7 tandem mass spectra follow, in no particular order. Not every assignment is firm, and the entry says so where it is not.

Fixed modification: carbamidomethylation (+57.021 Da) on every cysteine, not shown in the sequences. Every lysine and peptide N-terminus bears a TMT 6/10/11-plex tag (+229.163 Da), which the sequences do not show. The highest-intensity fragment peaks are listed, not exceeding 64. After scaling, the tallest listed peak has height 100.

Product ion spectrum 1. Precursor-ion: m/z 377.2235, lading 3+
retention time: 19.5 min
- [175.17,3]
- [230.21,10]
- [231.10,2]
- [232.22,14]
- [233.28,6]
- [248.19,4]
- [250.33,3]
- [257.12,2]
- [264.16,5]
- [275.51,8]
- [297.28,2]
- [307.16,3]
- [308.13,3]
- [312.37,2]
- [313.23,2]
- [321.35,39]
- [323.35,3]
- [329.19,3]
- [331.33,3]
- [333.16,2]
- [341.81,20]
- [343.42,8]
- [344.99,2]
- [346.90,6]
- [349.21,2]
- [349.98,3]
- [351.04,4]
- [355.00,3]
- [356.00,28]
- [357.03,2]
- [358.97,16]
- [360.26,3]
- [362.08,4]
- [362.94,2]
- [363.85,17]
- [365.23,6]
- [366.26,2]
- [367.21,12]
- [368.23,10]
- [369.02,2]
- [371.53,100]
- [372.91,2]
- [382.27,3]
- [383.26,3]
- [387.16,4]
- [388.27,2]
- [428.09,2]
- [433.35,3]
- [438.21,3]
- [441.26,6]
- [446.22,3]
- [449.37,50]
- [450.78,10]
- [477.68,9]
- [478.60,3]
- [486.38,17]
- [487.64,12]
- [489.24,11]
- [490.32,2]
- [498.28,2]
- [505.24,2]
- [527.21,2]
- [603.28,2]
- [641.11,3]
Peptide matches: no confident match
Precursor neutral mass: 1128.649 Da

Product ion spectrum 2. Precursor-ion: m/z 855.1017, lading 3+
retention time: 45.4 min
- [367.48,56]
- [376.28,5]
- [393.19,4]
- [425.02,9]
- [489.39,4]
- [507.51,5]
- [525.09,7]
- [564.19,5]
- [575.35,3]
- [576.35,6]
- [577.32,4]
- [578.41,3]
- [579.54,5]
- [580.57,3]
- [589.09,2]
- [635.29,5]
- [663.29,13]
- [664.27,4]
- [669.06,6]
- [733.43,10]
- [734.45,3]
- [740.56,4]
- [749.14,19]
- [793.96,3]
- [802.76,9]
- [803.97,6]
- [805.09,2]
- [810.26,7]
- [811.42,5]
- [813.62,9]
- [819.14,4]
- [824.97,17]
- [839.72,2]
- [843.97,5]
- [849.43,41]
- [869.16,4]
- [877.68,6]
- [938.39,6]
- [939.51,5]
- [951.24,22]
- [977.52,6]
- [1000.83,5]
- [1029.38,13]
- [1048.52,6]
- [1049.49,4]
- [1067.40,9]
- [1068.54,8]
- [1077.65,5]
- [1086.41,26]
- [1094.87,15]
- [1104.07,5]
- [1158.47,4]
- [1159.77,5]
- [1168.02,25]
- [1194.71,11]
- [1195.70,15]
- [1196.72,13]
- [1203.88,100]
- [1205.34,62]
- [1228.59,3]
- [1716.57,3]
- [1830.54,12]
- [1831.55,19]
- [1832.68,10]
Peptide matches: unidentified
Precursor neutral mass: 2562.283 Da

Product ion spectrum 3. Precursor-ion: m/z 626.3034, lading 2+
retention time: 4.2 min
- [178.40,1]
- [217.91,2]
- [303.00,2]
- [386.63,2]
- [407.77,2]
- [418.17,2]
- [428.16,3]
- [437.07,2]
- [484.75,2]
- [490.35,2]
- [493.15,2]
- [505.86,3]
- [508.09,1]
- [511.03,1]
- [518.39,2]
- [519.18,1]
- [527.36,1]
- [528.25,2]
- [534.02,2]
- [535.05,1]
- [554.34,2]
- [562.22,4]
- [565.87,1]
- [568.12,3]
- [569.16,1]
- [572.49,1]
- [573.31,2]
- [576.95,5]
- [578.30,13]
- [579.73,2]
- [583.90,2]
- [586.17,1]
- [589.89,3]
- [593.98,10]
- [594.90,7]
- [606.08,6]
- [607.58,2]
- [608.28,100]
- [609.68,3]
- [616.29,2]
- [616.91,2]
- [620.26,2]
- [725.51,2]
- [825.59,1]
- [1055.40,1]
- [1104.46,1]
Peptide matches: none found
Precursor neutral mass: 1250.592 Da

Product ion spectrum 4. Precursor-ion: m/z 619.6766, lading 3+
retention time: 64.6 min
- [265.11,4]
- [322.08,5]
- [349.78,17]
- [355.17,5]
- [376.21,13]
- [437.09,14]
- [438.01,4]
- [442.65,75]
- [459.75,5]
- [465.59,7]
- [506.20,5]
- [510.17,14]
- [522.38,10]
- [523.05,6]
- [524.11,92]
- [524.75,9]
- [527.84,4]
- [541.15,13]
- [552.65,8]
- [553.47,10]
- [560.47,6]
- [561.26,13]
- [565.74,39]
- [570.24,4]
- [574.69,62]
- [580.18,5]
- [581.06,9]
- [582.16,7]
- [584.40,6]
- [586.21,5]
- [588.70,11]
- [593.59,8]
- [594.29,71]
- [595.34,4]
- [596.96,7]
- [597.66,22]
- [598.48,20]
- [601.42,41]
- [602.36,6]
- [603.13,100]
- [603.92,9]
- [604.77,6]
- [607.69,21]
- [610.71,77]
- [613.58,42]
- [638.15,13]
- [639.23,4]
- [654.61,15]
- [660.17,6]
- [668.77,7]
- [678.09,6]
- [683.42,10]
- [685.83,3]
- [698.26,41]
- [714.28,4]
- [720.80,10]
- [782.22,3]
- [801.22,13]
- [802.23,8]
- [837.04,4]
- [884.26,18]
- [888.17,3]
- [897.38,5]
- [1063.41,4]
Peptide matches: unknown
Precursor neutral mass: 1856.008 Da

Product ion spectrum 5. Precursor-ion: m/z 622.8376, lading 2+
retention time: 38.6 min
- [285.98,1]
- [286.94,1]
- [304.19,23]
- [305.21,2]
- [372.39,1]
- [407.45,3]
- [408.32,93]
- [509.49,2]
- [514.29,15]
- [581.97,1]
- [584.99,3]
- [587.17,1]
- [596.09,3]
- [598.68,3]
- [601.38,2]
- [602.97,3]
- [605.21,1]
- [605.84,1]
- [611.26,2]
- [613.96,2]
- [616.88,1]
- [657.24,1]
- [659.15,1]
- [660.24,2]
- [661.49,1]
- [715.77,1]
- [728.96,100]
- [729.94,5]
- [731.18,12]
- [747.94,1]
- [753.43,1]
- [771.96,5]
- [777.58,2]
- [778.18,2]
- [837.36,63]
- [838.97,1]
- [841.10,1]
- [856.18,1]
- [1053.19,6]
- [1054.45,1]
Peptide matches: unknown
Precursor neutral mass: 1243.661 Da

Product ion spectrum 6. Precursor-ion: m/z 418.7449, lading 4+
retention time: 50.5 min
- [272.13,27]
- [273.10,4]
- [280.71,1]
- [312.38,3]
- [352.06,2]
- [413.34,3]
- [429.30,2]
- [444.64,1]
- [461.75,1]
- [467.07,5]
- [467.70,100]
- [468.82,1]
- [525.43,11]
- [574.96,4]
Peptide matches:
1. KFSVEVHDPR	leaning
Precursor neutral mass: 1670.950 Da
Annotated peaks: 272.13 (y(2)), 312.38 (y(5) 2+), 467.70 (b(8) 3+), 525.43 (b(5) 2+), 574.96 (b(6) 2+)

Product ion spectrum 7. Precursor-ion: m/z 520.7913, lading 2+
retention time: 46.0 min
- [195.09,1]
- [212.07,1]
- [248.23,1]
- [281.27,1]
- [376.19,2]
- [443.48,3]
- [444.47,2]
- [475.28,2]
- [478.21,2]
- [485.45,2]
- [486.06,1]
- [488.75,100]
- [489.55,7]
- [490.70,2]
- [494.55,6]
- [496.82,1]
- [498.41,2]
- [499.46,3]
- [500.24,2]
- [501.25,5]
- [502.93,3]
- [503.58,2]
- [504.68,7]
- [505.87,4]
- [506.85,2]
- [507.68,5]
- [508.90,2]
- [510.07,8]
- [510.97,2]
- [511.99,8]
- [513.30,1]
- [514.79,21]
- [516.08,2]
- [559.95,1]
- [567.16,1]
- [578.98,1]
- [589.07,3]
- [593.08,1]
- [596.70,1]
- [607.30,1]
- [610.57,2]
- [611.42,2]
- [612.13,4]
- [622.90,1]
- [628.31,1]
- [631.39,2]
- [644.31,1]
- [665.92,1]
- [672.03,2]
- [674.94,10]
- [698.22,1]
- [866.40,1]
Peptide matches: not identified
Precursor neutral mass: 1039.568 Da

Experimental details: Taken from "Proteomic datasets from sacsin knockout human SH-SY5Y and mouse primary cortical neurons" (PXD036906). Sample organism: Mus musculus. Proteins were cut into peptides with trypsin. Ions fragmented via CID. Expect fragment mass errors of up to 0.5 m/z.